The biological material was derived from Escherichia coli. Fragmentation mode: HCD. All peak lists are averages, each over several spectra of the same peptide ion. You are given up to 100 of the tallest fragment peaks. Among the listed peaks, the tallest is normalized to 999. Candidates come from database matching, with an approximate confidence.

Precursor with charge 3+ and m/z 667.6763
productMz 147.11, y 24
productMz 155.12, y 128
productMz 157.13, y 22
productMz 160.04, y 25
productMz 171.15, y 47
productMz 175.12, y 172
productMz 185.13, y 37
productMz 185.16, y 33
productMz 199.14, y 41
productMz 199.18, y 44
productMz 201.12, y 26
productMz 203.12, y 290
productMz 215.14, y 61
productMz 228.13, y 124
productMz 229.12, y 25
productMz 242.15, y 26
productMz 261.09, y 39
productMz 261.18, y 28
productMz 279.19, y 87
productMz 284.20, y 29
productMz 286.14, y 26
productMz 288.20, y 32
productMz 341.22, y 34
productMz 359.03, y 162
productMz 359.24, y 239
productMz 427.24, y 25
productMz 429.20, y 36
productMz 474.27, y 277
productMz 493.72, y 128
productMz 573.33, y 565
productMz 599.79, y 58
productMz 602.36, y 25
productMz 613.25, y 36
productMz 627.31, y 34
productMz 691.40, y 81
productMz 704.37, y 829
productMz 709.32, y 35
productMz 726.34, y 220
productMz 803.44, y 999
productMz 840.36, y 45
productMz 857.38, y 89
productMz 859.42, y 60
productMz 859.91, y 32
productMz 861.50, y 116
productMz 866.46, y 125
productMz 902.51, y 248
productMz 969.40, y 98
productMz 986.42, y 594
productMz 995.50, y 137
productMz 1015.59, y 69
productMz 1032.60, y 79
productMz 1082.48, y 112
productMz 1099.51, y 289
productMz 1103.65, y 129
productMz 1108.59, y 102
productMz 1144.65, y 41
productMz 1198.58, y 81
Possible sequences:
1. APTNDNLMELVVMVDALR [99%]
Modifications: none
Explained intensity: 71%
Cleavages seen: 12 of 17
Taxon: Escherichia coli
Fragment ions: 157.13 AL-CO internal, 171.15 VV-CO internal, 175.12 y1+, 185.13 AL internal, 199.14 VV internal, 228.13 NL internal, 242.15 a3+, 261.09 ME internal, 286.14 VDA internal, 288.20 y2+, 359.24 y3+, 474.27 y4+, 573.33 y5+, 613.25 b6+, 704.37 y6+, 709.32 b7-NH3+, 726.34 b7+, 803.44 y7+, 857.38 b8+, 902.51 y8+, 969.40 b9-NH3+, 986.42 b9+, 1015.59 y9+, 1082.48 b10-NH3+, 1099.51 b10+, 1144.65 y10+, 1198.58 b11+